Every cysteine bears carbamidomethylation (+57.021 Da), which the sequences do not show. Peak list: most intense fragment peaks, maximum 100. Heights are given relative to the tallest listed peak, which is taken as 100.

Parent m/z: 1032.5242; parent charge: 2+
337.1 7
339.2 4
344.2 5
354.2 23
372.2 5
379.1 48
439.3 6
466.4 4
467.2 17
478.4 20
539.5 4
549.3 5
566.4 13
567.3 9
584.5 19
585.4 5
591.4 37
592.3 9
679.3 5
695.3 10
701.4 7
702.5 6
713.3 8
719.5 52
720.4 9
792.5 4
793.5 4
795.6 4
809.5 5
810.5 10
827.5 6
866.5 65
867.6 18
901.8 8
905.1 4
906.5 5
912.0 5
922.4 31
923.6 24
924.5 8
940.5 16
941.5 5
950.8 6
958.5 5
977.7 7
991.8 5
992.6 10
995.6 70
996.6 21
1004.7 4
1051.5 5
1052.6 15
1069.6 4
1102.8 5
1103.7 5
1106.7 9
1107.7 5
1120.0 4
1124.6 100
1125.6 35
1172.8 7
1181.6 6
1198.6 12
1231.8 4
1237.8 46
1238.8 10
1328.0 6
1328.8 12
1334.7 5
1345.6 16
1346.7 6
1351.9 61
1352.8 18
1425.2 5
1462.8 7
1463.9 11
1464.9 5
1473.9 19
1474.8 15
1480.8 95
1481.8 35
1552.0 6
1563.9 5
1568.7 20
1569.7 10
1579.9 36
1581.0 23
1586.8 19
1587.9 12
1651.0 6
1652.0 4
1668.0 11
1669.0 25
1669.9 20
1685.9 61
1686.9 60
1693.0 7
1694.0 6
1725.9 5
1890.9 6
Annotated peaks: 379.1 y3 +GFR | 478.4 y4 +V | 591.4 y5 +L | 719.5 y6 +Q | 866.5 y7 +F | 995.6 y8 +E | 1124.6 y9 +E | 1237.8 y10 +L | 1351.9 y11 +N | 1480.8 y12 +E | 1579.9 y13 +V | 1693.0 y14 +L | 372.2 b3 +ENQ | 584.5 b5 +LV | 713.3 b6 +E | 827.5 b7 +N | 940.5 b8 +L | 1069.6 b9 +E | 1198.6 b10 +E | 1345.6 b11 +F | 1473.9 b12 +Q | 1586.8 b13 +L | 1685.9 b14 +V | 977.7 y8-H2O | 1106.7 y9-H2O | 1334.7 y11-NH3 | 1462.8 y12-H2O | 1463.9 y12-NH3 | 354.2 b3-H2O | 467.2 b4-H2O | 566.4 b5-H2O | 695.3 b6-H2O | 809.5 b7-H2O | 810.5 b7-NH3 | 1051.5 b9-H2O | 1052.6 b9-NH3 | 1181.6 b10-NH3 | 1668.0 b14-H2O | 1669.0 b14-NH3 | 1725.9 b15-NH3 | 344.2 a3 | 585.4 b5 M+1 | 592.3 y5 M+1 | 720.4 y6 M+1 | 867.6 y7 M+1 | 941.5 b8 M+1 | 996.6 y8 M+1 | 1125.6 y9 M+1 | 1238.8 y10 M+1 | 1346.7 b11 M+1 | 1352.8 y11 M+1 | 1464.9 y12-NH3 M+1 | 1474.8 b12 M+1 | 1481.8 y12 M+1 | 1581.0 y13 M+1 | 1587.9 b13 M+1 | 1669.9 b14-NH3 M+1 | 1686.9 b14 M+1 | 1694.0 y14 M+1
Top hit: ENQLVENLEEFQLVGFR
Chance of being right: 0.99
Modified residues: none
Chemical formula: C92H142N24O30
Theoretical neutral mass: 2063.0324 Da
Precursor mass error: +0.7 ppm
Backbone bonds with an ion: 12 of 16
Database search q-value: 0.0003
Protein match: Acetate kinase (ackA, Q600F0)
Protein positions: 74-90
Protein's organism: Mesomycoplasma hyopneumoniae
Measured neutral mass: 2063.034 Da

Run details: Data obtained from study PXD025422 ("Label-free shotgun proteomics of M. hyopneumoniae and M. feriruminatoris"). The study covers Mesomycoplasma hyopneumoniae 232 and Mycoplasma feriruminatoris. Recorded for this sample: strain: 232; material: cells; medium: Hayflick medium without glucose with 0.5% sodium pyruvate; time: 48 h growth. The digest was prepared with trypsin. Acquisition details: instrument LTQ Orbitrap Velos, fragmentation CID. Fragments were measured at unit resolution, so match them within 0.5 m/z.